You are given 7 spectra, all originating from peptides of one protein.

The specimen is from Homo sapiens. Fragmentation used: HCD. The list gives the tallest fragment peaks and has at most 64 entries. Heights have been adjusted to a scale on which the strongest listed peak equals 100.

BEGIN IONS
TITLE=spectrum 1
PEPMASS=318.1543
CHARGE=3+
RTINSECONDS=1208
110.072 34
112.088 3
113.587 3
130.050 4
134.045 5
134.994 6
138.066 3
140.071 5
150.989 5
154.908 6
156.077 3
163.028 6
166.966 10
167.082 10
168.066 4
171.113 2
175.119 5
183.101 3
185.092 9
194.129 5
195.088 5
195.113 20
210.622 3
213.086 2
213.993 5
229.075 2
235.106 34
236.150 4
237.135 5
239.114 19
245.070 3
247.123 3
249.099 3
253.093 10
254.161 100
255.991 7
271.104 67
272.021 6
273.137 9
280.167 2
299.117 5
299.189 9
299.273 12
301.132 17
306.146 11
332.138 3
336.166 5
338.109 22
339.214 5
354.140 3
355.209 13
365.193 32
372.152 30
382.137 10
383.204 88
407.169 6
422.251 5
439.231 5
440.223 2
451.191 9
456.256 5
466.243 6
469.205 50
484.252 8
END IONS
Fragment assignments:
134.05 → y1
271.10 → y2
372.15 → y3
469.21 → y4
235.11 → y4++
254.16 → b2
383.20 → b3
484.25 → b4
253.09 → y2-H2O
354.14 → y3-H2O
451.19 → y4-H2O
236.15 → b2-H2O
237.14 → b2-NH3
365.19 → b3-H2O
183.10 → b3-H2O++
466.24 → b4-H2O
355.21 → a3
456.26 → a4
239.11 → int TH
336.17 → int PTH
110.07 → H immonium
112.09 → R-NH3 immonium
Likeliest peptide: RPETPTHD
Assignment confidence: 0.99

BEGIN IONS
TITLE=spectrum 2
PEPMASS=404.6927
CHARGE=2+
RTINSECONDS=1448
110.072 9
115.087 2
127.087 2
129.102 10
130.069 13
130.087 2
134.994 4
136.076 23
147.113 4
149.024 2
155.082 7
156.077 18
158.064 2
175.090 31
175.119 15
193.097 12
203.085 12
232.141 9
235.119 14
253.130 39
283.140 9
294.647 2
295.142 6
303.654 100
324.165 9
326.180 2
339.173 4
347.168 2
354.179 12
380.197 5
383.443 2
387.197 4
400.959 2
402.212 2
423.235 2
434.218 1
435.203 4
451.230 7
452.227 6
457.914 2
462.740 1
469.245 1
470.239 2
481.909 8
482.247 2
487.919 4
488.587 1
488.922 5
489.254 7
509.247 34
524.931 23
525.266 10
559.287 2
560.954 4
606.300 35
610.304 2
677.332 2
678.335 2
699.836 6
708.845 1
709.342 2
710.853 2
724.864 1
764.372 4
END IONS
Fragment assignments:
156.08 → y1
253.13 → y2
324.17 → y3
452.23 → y4
509.25 → y5
606.30 → y6
303.65 → y6++
677.33 → y7
339.17 → y7++
203.09 → b2
235.12 → y2-H2O
434.22 → y4-H2O
435.20 → y4-NH3
295.14 → y6-NH3++
175.09 → a2
127.09 → int PG-CO
155.08 → int PG
283.14 → int PGQ
354.18 → int APGQ
451.23 → int PGQAP
110.07 → H immonium
Likeliest peptide: MAPGQAPH
Assignment confidence: 0.99

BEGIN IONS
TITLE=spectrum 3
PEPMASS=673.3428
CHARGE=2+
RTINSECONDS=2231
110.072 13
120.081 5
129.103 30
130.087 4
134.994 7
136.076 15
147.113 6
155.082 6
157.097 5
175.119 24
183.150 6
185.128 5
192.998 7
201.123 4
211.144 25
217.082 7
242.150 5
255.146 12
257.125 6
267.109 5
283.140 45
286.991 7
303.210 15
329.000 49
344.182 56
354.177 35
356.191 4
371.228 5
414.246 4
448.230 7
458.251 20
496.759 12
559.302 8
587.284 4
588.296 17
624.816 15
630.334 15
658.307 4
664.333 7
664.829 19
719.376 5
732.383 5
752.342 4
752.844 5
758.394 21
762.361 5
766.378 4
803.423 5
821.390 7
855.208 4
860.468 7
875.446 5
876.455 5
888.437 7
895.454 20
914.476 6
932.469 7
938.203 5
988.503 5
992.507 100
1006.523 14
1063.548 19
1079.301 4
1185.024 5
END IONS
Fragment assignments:
175.12 → y1
458.25 → y3
559.30 → y4
630.33 → y5
758.39 → y6
895.45 → y7
448.23 → y7++
992.51 → y8
496.76 → y8++
1063.55 → y9
624.82 → y11++
155.08 → b2
283.14 → b3
354.18 → b4
588.30 → b6
888.44 → b9
255.15 → a3
664.33 → precursor-H2O++
664.83 → precursor-NH3++
257.13 → int GQA
110.07 → H immonium
Likeliest peptide: PGQAPHQATPWR
Assignment confidence: 0.99

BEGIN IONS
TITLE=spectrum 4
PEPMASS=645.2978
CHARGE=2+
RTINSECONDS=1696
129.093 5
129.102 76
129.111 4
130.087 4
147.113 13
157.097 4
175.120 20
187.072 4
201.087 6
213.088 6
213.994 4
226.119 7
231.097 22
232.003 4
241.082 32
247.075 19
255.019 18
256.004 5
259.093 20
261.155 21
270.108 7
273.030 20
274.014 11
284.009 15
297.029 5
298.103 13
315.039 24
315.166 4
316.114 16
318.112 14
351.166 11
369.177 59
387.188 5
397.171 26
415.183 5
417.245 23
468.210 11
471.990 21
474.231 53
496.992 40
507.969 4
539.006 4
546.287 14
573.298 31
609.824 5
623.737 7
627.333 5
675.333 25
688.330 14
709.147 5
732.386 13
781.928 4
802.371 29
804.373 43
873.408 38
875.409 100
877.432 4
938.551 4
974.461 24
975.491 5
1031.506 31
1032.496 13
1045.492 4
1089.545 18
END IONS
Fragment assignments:
147.11 → y1
261.16 → y2
417.25 → y4
546.29 → y5
675.33 → y6
804.37 → y7
875.41 → y8
974.46 → y9
1031.51 → y10
259.09 → b2
316.11 → b3
415.18 → b4
129.10 → y1-H2O
130.09 → y1-NH3
241.08 → b2-H2O
298.10 → b3-H2O
397.17 → b4-H2O
468.21 → b5-H2O
231.10 → a2
387.19 → a4
Likeliest peptide: EEGVAEEEGVNK
Assignment confidence: 0.99

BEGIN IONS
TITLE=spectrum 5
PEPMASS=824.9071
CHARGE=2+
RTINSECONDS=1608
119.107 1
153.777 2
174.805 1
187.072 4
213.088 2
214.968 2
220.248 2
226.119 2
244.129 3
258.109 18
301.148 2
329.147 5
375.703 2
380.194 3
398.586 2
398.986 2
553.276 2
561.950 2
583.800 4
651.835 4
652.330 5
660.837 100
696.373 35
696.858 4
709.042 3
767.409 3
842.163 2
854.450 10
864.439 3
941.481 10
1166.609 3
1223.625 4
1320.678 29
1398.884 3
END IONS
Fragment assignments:
244.13 → y2
696.37 → y6
767.41 → y7
854.45 → y8
941.48 → y9
1166.61 → y11
583.80 → y11++
1223.63 → y12
1320.68 → y13
660.84 → y13++
187.07 → b2
258.11 → b3
329.15 → b4
226.12 → y2-H2O
651.84 → y13-H2O++
652.33 → y13-NH3++
380.19 → int PGPQ
Likeliest peptide: GEAAPGPQSSAPAQRPQ
Assignment confidence: 0.99

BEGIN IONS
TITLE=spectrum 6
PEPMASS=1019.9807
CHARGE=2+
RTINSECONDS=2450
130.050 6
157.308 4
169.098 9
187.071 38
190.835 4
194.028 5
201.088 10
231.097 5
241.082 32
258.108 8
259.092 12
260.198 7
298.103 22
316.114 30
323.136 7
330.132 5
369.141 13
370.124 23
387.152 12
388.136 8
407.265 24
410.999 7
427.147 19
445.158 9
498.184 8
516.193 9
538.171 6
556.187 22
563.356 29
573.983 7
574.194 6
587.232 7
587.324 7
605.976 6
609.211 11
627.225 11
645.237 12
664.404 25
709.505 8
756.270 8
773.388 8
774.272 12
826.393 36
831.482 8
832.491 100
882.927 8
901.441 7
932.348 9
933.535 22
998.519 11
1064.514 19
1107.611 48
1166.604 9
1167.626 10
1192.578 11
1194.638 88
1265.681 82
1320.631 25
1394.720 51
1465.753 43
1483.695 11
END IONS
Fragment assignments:
260.20 → y2
407.27 → y3
563.36 → y5
664.40 → y6
832.49 → y8
933.54 → y9
1107.61 → y11
1194.64 → y12
1265.68 → y13
1394.72 → y14
1465.75 → y15
259.09 → b2
388.14 → b3
445.16 → b4
574.19 → b5
645.24 → b6
774.27 → b7
932.35 → b9
241.08 → b2-H2O
370.12 → b3-H2O
427.15 → b4-H2O
556.19 → b5-H2O
627.23 → b6-H2O
756.27 → b7-H2O
231.10 → a2
169.10 → int PA
187.07 → int EG
201.09 → int EA
258.11 → int GEA
298.10 → int EEG-H2O
316.11 → int EEG
330.13 → int EAE
387.15 → int EGEA
Likeliest peptide: EEEGEAEASSSTPATGVFLK
Assignment confidence: 0.99

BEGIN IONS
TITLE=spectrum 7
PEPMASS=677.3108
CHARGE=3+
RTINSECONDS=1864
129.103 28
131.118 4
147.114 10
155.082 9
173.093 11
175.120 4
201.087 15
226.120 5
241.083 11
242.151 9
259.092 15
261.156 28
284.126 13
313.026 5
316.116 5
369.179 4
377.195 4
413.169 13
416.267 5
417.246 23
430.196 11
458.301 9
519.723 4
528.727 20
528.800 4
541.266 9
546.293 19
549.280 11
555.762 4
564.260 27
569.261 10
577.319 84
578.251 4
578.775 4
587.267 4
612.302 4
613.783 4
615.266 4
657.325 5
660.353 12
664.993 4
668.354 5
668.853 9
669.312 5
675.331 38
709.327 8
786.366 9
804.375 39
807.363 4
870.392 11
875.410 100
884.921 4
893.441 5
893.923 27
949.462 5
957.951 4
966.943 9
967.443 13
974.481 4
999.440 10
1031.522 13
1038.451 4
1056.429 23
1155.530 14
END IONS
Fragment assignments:
147.11 → y1
261.16 → y2
417.25 → y4
546.29 → y5
675.33 → y6
804.38 → y7
875.41 → y8
974.48 → y9
966.94 → y18++
155.08 → b2
284.13 → b3
413.17 → b4
541.27 → b5
612.30 → b6
870.39 → b8
999.44 → b9
1056.43 → b10
528.73 → b10++
1155.53 → b11
578.25 → b11++
613.78 → b12++
129.10 → y1-H2O
657.33 → y6-H2O
786.37 → y7-H2O
957.95 → y18-H2O++
1038.45 → b10-H2O
519.72 → b10-H2O++
569.26 → b11-H2O++
173.09 → int AE-CO
201.09 → int AE
241.08 → int EE-H2O
259.09 → int EE
316.12 → int GEE
967.44 → y18++ 13C
Likeliest peptide: PGEEKAEEEGVAEEEGVNK
Assignment confidence: 0.99

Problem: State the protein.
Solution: Protein phosphatase 1 regulatory subunit 15A (PPP1R15A, O75807).

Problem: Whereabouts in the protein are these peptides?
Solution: MAPGQAPH (1-8), PGQAPHQATPWR (3-14), PGEEKAEEEGVAEEEGVNK (158-176), EEGVAEEEGVNK (165-176), GEAAPGPQSSAPAQRPQ (282-298), EEEGEAEASSSTPATGVFLK (368-387), RPETPTHD (537-544).

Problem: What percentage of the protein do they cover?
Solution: Coverage by residue: 78 of 674 (12%).